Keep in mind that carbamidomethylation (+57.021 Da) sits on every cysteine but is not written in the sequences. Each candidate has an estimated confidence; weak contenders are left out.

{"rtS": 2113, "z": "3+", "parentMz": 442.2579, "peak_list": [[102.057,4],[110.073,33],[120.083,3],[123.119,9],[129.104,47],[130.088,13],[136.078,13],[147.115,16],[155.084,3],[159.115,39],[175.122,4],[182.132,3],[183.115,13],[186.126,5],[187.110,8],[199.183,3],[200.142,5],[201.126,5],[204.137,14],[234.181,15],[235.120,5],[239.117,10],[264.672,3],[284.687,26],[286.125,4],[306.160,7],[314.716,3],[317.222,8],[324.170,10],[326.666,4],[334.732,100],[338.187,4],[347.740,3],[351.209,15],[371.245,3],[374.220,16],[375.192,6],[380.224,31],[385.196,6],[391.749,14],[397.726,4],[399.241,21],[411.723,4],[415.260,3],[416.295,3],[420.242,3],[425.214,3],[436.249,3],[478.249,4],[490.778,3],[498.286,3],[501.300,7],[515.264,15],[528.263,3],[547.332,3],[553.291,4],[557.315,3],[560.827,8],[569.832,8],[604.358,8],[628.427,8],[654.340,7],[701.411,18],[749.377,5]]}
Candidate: SVHTAKPGMVIGK, near certain, 99%
Modified residues: none
Molecular formula: C58H101N17O16S
Monoisotopic mass: 1323.7333 Da
Mass error: +14.0 ppm
Share of listed intensity explained: 47%
Cleavages seen: 10 of 12
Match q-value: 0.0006
Specificity: one end was not made by the enzyme
Order taken from the database: S1-V2, T4-A5
Assignments: {"110.07": "imm. H", "129.10": "y(1)-H2O", "130.09": "y(1)-NH3", "147.12": "y(1)", "159.12": "y(3)²⁺", "186.13": "y(2)-H2O", "187.11": "b(2)", "204.14": "y(2)", "286.13": "PGM internal", "306.16": "b(3)-H2O", "317.22": "y(3)", "324.17": "b(3)", "338.19": "VHT internal", "351.21": "y(7)²⁺", "380.22": "y(11)³⁺", "385.20": "PGMV internal", "415.26": "y(8)²⁺", "416.30": "y(4)", "436.25": "precursor-H2O³⁺", "478.25": "b(5)-H2O", "501.30": "y(10)²⁺", "547.33": "y(5)", "560.83": "y(11)-H2O²⁺", "569.83": "y(11)²⁺", "604.36": "y(6)", "701.41": "y(7)"}

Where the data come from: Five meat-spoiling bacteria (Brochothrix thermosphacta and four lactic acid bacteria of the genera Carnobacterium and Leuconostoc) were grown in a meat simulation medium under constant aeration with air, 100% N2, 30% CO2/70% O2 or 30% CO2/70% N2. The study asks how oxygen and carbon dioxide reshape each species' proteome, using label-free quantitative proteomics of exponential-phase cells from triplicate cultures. Conditions of this sample: material: bacterial cells; medium: meat simulation medium; time: exponential growth phase. enzyme=trypsin. The spectra come from Q Exactive HF-X, and fragmentation was by HCD.